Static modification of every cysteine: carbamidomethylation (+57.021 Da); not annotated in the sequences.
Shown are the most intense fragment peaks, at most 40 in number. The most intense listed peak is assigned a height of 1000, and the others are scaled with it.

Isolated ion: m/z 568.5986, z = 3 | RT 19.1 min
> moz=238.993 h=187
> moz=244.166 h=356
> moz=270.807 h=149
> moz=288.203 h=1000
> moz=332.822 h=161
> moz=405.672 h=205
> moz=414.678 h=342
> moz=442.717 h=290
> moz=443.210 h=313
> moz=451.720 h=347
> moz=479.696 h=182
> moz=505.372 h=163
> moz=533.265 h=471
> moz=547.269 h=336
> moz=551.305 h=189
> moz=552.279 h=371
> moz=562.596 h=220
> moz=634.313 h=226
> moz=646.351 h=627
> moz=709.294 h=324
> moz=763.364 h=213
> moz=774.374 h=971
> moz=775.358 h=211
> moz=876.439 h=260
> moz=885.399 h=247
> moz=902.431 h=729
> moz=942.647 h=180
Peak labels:
288.203  y2
414.678  b7 2+
547.269  p-CH4SO 3+
443.210  b4
876.439  y8
634.313  y6
562.596  p-H2O 3+
763.364  y7
775.358  y14-NH3 2+
405.672  b7-H2O 2+
Best candidate: HSFATHM[Oxidation]LESSGDLR (prob. 90%)
Modified residues: oxidation on M7; Bonds covered: 5 of 14; Residues whose order the peaks leave open: H1-A4, T5-M7, S10-D13, L14-R15

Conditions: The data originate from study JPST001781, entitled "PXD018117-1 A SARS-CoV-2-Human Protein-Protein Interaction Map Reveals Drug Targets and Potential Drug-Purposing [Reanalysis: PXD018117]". Digestion was done with trypsin. Measured on Q Exactive Plus.